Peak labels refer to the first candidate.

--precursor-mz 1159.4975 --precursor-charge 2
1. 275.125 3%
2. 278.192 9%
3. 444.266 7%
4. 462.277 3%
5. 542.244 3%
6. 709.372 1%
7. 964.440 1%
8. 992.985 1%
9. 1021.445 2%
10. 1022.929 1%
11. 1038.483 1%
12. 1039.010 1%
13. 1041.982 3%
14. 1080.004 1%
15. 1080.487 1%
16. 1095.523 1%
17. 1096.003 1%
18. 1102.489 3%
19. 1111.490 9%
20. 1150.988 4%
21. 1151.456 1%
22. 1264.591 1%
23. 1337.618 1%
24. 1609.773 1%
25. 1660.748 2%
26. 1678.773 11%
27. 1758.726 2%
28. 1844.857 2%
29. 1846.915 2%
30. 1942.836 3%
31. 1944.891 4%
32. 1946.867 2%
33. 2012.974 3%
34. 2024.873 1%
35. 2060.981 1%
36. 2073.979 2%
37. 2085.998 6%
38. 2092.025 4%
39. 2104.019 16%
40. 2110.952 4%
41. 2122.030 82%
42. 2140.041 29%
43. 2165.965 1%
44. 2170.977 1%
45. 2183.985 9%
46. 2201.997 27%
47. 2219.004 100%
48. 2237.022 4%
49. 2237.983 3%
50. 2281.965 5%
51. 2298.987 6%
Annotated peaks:
278.192	y2
542.244	y4
275.125	b2
1609.773	b15
444.266	y4-H3PO4
1038.483	y8-H3PO4
1041.982	y19-H3PO4++
1678.773	b16-H3PO4
1758.726	b16-H2O
1942.836	b18-H3PO4
1150.988	prec-NH3++
Rank 1: HHSSSSQSGSSIQR(+6)HS(ph)PS(ph)PR(+6) (prob. 0.40); else HHS(ph)SSSQSGSSIQR(+6)HSPS(ph)PR(+6) (prob. 0.10); else HHSS(ph)SSQSGSSIQR(+6)HSPS(ph)PR(+6) (prob. 0.10); else HHSSS(ph)SQSGSSIQR(+6)HSPS(ph)PR(+6) (prob. 0.05)
Precursor neutral mass: 2316.980 Da

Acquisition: Taxonomy: Homo sapiens. Cleavage enzyme: trypsin. What were the spectra measured on? Q Exactive HF-X. Fragments with a clear isotope pattern were recalculated as singly charged ions.